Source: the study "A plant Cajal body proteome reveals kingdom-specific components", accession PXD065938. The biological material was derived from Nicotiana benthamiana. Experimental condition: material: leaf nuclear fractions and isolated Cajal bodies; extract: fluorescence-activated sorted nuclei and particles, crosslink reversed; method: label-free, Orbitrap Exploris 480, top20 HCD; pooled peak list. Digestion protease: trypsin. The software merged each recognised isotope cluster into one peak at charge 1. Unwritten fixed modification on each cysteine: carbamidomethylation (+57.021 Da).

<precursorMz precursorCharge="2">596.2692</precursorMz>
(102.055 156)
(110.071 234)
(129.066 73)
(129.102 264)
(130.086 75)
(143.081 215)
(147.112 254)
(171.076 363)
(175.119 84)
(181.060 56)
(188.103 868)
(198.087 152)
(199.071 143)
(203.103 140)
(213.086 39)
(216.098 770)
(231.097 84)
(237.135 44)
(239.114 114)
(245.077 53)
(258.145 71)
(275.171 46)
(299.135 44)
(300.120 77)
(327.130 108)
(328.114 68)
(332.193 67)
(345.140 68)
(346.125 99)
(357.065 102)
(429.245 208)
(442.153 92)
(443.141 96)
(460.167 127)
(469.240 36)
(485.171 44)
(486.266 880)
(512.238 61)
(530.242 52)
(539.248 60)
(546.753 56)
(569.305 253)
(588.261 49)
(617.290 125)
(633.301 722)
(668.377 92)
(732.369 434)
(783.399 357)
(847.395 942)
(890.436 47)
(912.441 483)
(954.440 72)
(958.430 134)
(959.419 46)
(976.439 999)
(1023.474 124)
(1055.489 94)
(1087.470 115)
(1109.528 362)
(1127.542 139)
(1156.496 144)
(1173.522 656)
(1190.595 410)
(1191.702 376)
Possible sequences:
#1 NTEDVM(ox)GPGQK (prob. 99%)
Modified residues: oxidation on M6; Chemical formula: C47H78N14O20S; Monoisotopic mass: 1190.5238 Da; Precursor error: +0.1 ppm; Matched intensity: 69%; Backbone bonds with an ion: 10 of 10
Matched peaks:
Imm-E	102.055
y1-H2O	129.102
y1-NH3	130.086
y1	147.112
a2	188.103
b2-H2O	198.087
b2-NH3	199.071
int TE-CO	203.103
int TE-H2O	213.086
b2	216.098
int TE	231.097
int ED	245.077
y2-NH3	258.145
y2	275.171
b3-H2O	327.130
b3-NH3	328.114
y3	332.193
b3	345.140
int TED	346.125
y4	429.245
b4-H2O	442.153
b4-NH3	443.141
b4	460.167
y5-NH3	469.240
y5	486.266
y10-H2O 2+	530.242
y10 2+	539.248
y6-CH4SO	569.305
y6	633.301
y7-CH4SO	668.377
y7	732.369
y8-CH4SO	783.399
y8	847.395
y9-CH4SO	912.441
y9-H2O	958.430
y9-NH3	959.419
y9	976.439